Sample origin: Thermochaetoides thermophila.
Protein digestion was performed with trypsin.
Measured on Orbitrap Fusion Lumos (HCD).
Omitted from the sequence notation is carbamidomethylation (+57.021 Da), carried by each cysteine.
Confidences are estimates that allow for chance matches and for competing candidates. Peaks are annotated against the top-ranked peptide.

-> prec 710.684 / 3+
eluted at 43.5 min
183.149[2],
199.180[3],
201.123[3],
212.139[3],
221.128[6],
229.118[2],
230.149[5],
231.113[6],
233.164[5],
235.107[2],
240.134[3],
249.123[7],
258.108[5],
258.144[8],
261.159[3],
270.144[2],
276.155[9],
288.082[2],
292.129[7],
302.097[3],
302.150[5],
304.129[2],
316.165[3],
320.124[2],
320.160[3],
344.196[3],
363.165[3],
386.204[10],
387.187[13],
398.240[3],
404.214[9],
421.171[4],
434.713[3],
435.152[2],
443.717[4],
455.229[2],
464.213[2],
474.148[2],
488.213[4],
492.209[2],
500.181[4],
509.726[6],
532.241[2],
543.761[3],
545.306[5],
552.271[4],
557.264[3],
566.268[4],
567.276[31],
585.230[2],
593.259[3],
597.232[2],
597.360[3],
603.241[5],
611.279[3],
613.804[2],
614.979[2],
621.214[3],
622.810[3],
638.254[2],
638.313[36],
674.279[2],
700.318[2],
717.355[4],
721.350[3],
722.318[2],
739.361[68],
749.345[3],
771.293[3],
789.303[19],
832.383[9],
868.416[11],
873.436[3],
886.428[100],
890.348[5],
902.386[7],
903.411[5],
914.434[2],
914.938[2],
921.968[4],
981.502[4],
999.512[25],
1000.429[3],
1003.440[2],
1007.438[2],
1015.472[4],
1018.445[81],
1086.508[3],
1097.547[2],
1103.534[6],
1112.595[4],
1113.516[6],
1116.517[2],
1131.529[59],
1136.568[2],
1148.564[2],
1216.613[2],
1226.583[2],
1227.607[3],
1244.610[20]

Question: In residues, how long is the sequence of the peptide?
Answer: A total of 19 residues.

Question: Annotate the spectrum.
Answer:
276.155,y2 +EK
404.214,y3 +Q
567.276,y4 +Y
638.313,y5 +A
739.361,y6 +T
886.428,y7 +F
443.717,y7++
999.512,y8 +L
1112.595,y9 +L
230.149,b2 +KT
398.240,b4 +PA
545.306,b5 +F
717.355,b7 +GD
832.383,b8 +D
903.411,b9 +A
1018.445,b10 +D
509.726,b10++
1131.529,b11 +L
566.268,b11++
1244.610,b12 +L
622.810,b12++
258.144,y2-H2O
386.204,y3-H2O
387.187,y3-NH3
721.350,y6-H2O
868.416,y7-H2O
434.713,y7-H2O++
981.502,y8-H2O
212.139,b2-H2O
1000.429,b10-H2O
1113.516,b11-H2O
557.264,b11-H2O++
613.804,b12-H2O++
1103.534,a11
1216.613,a12
201.123,internal DL-CO
221.128,internal FT-CO
229.118,internal DL
231.113,internal FT-H2O
233.164,internal LF-CO
235.107,internal AY
249.123,internal FT
258.108,internal QE
261.159,internal LF
270.144,internal TPA
288.082,internal GDD
292.129,internal YQ
302.097,internal DDA
302.150,internal FTA-H2O
316.165,internal PAF
320.124,internal FGD
320.160,internal FTA
363.165,internal AYQ
421.171,internal YQE
435.152,internal FGDD
464.213,internal TAYQ
488.213,internal PAFGD
492.209,internal AYQE
603.241,internal PAFGDD

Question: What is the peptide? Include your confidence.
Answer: KTPAFGDDADLLFTAYQEK - 99%

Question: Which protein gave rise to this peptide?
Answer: Putative exocyst complex component sec3 protein (CTHT_0043330, G0S8T7, Chaetomium thermophilum), residues 915 to 933.

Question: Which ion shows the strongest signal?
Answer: It is y7 at m/z 886.428: the last 7 residues (FTAYQEK), charge 1+.

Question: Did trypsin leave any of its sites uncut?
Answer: Yes, 1; the enzyme did not cut after K1.